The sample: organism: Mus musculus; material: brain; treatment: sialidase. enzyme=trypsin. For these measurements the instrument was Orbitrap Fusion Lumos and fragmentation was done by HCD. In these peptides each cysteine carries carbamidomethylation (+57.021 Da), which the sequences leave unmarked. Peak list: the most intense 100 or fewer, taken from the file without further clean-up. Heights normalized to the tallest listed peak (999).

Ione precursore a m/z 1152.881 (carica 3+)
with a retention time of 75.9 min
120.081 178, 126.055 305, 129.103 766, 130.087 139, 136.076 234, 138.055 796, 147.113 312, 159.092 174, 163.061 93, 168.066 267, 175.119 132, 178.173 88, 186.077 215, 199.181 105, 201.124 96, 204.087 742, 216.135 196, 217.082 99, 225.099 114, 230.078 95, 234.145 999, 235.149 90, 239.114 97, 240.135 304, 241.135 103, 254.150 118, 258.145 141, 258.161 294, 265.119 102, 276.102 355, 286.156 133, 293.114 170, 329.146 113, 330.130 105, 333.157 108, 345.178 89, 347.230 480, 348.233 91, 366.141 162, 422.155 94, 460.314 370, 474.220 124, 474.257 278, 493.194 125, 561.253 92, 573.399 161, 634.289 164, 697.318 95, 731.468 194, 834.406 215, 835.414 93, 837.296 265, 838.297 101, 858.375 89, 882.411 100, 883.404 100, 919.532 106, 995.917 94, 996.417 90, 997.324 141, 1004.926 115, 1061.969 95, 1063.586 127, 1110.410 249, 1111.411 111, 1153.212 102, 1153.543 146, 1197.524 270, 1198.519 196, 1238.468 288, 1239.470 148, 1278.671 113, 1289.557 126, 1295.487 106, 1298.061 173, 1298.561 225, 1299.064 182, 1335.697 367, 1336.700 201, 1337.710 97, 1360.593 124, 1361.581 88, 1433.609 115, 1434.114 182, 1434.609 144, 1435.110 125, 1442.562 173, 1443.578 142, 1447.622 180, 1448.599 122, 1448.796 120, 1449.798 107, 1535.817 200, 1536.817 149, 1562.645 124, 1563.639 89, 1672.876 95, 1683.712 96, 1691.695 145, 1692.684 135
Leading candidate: not identified
Observed mass: 3455.621 Da